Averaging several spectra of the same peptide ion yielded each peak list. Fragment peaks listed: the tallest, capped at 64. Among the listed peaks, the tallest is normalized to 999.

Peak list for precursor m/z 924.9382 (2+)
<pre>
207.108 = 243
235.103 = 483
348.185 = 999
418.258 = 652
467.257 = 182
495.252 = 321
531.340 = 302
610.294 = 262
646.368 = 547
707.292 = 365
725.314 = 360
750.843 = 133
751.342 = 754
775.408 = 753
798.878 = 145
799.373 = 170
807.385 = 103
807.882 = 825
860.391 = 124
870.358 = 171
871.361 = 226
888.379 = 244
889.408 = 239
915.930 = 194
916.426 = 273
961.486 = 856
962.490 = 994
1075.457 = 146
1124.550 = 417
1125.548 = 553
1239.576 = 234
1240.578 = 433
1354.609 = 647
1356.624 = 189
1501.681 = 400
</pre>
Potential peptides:
* AYLFN[Deamidated]DYWEDIGTIK	very high, 99%
Modifications: deamidation on N5
Chemical formula: C88H121N17O27
Share of listed intensity explained: 92%
Cleavages seen: 11 of 14
Residues the ladder does not order: G12-K15
Fragment matches:
ion	m/z
b3+	348.185
y8+ M+1	962.490
y8+	961.486
y13++	807.882
y12++	751.342
y7+	775.408
y4+	418.258
y11+	1354.609
y9+ M+1	1125.548
y6+	646.368
b2+	235.103
y9+	1124.550
y12+	1501.681
b6-H2O+	707.292
b6+	725.314
b4+	495.252
y5+	531.340
precursor-NH3++	916.426
b5+	610.294
b7+	888.379
a2+	207.108
y14++	889.408
y10+	1239.576
b7-NH3+	871.361
precursor-H2O++	915.930
a4+	467.257
b7-H2O+	870.358
y13-NH3++	799.373
y13-H2O++	798.878

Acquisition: The sample is from Zea mays. Fragmentation = CID.